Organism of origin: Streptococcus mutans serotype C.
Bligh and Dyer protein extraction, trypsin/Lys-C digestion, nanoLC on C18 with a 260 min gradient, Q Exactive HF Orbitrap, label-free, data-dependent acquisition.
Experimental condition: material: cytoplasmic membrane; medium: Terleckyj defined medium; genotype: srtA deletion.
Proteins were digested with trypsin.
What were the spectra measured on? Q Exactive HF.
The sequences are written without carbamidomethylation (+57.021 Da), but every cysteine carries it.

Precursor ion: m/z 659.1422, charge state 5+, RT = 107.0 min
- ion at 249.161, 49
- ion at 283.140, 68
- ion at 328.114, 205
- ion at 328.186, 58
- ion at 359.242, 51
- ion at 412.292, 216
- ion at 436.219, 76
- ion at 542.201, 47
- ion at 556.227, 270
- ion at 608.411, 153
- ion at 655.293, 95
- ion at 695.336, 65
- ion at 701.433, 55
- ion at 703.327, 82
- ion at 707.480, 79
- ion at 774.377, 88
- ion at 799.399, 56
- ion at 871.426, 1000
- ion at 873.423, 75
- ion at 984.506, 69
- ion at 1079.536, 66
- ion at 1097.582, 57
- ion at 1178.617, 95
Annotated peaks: y3 +AIR = 359.242, y6 +NDD = 703.327, y7 +A = 774.377, y8 +P = 871.426, y8^2 = 436.219, y9 +I = 984.506, y10 +I = 1097.582, b4 = 412.292, b6 +PV = 608.411, b7 +V = 707.480, internal PAN = 283.140, internal DPD = 328.114, internal IDV = 328.186, internal PDDID = 556.227, internal PDDIDV = 655.293
Peptide call: KLGIPVVAM(ox)VDTNADPDDIDVIIPANDDAIR (0.90)
Elemental formula: C142H235N37O50S; Monoisotopic mass: 3290.6704 Da; Mass error: +1.3 ppm; Backbone bonds with an ion: 9 of 30; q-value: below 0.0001; Taxon: Streptococcus mutans; Residues whose order the peaks leave open: K1-I4, P5-V6, A8-V21, N26-D28, A29-R31